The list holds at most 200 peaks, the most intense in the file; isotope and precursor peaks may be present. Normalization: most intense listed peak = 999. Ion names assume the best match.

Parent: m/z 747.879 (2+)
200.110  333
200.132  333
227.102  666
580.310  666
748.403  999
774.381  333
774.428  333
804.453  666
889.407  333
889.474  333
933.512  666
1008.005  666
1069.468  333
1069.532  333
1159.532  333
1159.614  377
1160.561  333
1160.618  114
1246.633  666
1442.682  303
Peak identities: 580.310 = y11++ | 804.453 = y8 | 933.512 = y9 | 1159.614 = y11 | 1160.618 = y11 isotope | 1246.633 = y12
Sequences that fit:
#1 TFSPEEVSGMILGK [good, 90%]
Chemical formula: C66H107N15O22S
Calculated mass: 1493.7436 Da
Backbone bonds with an ion: 4 of 13
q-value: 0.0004
Precursor neutral mass: 1493.743 Da
Order not shown by the fragments: T1-F2, P4-E5, V7-K14

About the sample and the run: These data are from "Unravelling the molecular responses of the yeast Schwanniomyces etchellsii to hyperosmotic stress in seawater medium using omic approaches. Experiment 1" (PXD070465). Sample conditions: organism: Schwanniomyces etchellsii; strain: CECT 11406; material: yeast cells. Proteolysis was carried out with trypsin. Which instrument? TripleTOF 6600+.